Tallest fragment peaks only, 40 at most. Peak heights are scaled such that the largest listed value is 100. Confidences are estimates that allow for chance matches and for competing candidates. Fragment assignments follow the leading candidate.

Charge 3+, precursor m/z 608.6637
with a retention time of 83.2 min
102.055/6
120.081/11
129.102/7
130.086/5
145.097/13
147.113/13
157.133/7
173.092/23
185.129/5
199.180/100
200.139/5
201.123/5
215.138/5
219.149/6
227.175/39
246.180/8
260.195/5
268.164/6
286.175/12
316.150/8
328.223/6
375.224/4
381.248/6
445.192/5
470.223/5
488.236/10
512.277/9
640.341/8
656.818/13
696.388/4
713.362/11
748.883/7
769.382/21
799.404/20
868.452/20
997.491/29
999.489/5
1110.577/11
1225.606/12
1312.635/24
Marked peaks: y1 +K at 147.113 | y2 +V at 246.180 | y3 +E at 375.224 | y4 +H at 512.277 | y5 +Q at 640.341 | y6 +E at 769.382 | y7 +V at 868.452 | y8 +E at 997.491 | y9 +I at 1110.577 | y10 +D at 1225.606 | y11 +S at 1312.635 | y11^2 at 656.818 | y12^2 +I at 713.362 | y13^2 +A at 748.883 | y14^2 +T at 799.404 | b2 +LL at 227.175 | b3 +T at 328.223 | y1-H2O at 129.102 | y1-NH3 at 130.086 | b4-H2O at 381.248 | b7-H2O at 696.388 | a2 at 199.180 | int TA-CO at 145.097 | int AI-CO at 157.133 | int TA at 173.092 | int AI at 185.129 | int IS at 201.123 | int LT at 215.138 | int LTA-H2O at 268.164 | int LTA at 286.175 | int ISD at 316.150 | int SDIE at 445.192 | immonium E at 102.055
Interpretation: LLTAISDIEVEQHEVK
Conf.: low, 50%
Competing matches: LLTAISDLEVEQHEVK (low, 50%)
Observed mass: 1822.969 Da

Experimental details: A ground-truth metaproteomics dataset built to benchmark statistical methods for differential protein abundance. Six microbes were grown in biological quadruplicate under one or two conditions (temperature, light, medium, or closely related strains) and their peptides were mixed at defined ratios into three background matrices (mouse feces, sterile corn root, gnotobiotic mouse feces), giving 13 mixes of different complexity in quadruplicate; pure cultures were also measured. Peptides were produced with trypsin as the protease. Spectra were recorded on Orbitrap Exploris 480 using HCD fragmentation.